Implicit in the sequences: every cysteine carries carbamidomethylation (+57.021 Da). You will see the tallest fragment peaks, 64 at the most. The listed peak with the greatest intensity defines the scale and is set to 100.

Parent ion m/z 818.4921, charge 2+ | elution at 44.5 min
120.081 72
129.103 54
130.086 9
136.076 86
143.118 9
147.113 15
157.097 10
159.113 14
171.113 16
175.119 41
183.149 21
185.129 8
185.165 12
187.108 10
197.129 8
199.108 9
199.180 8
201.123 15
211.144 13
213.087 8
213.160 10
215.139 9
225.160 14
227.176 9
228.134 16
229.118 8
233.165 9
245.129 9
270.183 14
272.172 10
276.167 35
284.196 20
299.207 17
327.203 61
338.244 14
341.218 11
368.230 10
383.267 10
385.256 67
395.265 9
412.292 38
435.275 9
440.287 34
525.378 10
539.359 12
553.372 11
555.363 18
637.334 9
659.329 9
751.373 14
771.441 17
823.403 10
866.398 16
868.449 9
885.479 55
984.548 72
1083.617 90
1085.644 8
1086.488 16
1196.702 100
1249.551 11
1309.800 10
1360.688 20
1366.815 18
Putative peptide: GVLGIIVVNSEGIPIR
Estimated probability: 0.99
Modifications: none | Chemical formula: C74H130N20O21 | Theoretical neutral mass: 1634.9719 Da | Precursor mass error: -1.4 ppm | Matched intensity: 62% | Bonds covered: 11 of 15
Marked peaks: {"175.12": "y1 +R", "385.26": "y3 +PI", "555.36": "y5 +GI", "771.44": "y7 +SE", "885.48": "y8 +N", "984.55": "y9 +V", "1083.62": "y10 +V", "1196.70": "y11 +I", "1366.82": "y13 +GI", "157.10": "b2 +GV", "270.18": "b3 +L", "327.20": "b4 +G", "440.29": "b5 +I", "553.37": "b6 +I", "368.23": "y3-NH3", "868.45": "y8-NH3", "129.10": "a2", "299.21": "a4", "412.29": "a5", "525.38": "a6", "143.12": "internal LG-CO", "171.11": "internal LG", "183.15": "internal IP-CO", "185.17": "internal VL-CO", "199.18": "internal II-CO", "211.14": "internal IP", "213.16": "internal VL", "227.18": "internal II", "284.20": "internal LGI", "383.27": "internal VLGI"}

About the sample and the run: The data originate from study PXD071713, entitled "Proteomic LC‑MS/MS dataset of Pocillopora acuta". Biological source: Pocillopora acuta. Recorded for this sample: material: whole larvae (pool of 10); time: stage 4 settler. Digestion was done with trypsin. Fragment spectra were generated by HCD and measured on Q Exactive HF.